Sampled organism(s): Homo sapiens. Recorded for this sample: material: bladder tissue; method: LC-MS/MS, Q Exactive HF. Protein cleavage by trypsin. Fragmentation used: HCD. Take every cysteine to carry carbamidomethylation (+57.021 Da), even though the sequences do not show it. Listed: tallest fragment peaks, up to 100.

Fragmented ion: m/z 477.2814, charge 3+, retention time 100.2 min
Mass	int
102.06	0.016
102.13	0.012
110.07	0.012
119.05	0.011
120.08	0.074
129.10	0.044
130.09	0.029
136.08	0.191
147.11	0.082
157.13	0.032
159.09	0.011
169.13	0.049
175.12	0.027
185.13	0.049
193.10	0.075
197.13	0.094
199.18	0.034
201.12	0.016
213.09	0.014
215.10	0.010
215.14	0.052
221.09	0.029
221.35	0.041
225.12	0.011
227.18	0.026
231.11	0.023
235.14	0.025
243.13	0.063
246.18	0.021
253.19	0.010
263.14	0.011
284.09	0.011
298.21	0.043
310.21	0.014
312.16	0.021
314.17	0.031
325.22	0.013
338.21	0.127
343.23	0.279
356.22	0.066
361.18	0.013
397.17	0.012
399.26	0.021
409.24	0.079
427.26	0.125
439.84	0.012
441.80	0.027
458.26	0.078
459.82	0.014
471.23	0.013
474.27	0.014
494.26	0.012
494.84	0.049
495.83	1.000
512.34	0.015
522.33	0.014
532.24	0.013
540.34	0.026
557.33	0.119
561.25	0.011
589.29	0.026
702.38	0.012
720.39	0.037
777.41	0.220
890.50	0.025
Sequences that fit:
1) EILALIGYVDPVK, very strong, 99%
Molecular formula: C68H112N14O19
Backbone bonds with an ion: 11 of 12
Protein match: Calcium-independent phospholipase A2-gamma (PNPLA8, Q9NP80)
Location: 426-438
Organism: Homo sapiens
Precursor neutral mass: 1428.822 Da
Residues whose order the peaks leave open: E1-I2
Labelled peaks: a1 (102.06) | y1-H2O (129.10) | y1-NH3 (130.09) | imm. Y (136.08) | y1 (147.11) | int LA-CO (157.13) | int PV-CO (169.13) | int LA (185.13) | int GY-CO (193.10) | int PV (197.13) | int IL-CO (199.18) | int DP (213.09) | int VD (215.10) | a2 (215.14) | int GY (221.09) | b2-H2O (225.12) | int IL (227.18) | int YV-CO (235.14) | b2 (243.13) | y2 (246.18) | int YV (263.14) | int ILA (298.21) | int VDP (312.16) | y3-H2O (325.22) | b3-H2O (338.21) | y3 (343.23) | b3 (356.22) | a4 (399.26) | b4-H2O (409.24) | b4 (427.26) | y4 (458.26) | a5 (512.34) | b5-H2O (522.33) | b5 (540.34) | y5 (557.33) | y6-H2O (702.38) | y6 (720.39) | y7 (777.41) | y8 (890.50)